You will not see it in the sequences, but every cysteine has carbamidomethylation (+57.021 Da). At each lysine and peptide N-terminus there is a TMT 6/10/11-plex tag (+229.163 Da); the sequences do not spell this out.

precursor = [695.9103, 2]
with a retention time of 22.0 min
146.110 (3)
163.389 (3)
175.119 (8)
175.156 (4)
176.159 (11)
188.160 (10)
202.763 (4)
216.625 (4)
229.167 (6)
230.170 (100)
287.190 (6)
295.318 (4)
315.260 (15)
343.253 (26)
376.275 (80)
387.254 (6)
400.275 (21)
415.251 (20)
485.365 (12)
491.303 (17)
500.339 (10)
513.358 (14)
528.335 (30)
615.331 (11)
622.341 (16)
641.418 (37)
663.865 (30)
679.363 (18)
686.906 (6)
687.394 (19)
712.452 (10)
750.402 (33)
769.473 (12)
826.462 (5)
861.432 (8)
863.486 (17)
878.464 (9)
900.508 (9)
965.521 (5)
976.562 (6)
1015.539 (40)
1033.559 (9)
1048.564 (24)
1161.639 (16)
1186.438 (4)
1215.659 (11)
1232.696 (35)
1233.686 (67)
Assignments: {"230.17": "cleaved tag", "376.28": "y1+", "1015.54": "b8+", "641.42": "b4+", "750.40": "y5+", "528.34": "b3+", "415.25": "b2+", "687.39": "precursor-NH3++", "679.36": "y4+", "491.30": "y2+", "863.49": "y6+", "622.34": "y3+", "769.47": "b6+", "712.45": "b5+", "500.34": "a3+", "900.51": "b7+", "387.25": "a2+", "686.91": "precursor-H2O++", "287.19": "b1+", "976.56": "y7+"}
First choice: GQLIAGMDK (prob. 95%)
Modified residues: only the fixed ones | Elemental formula: C55[13C]8H109N13[15N]2O17S | Theoretical neutral mass: 1389.8056 Da | Bonds covered: 8 of 8 | Precursor neutral mass: 1389.806 Da

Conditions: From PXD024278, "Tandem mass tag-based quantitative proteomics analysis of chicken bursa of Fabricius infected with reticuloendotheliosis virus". In terms of species, the sample is from Gallus gallus. Sample details: strain: specific-pathogen-free chicken; material: bursa of Fabricius; fraction: 5. The digesting enzyme was trypsin. Fragment spectra were generated by HCD and measured on Q Exactive Plus.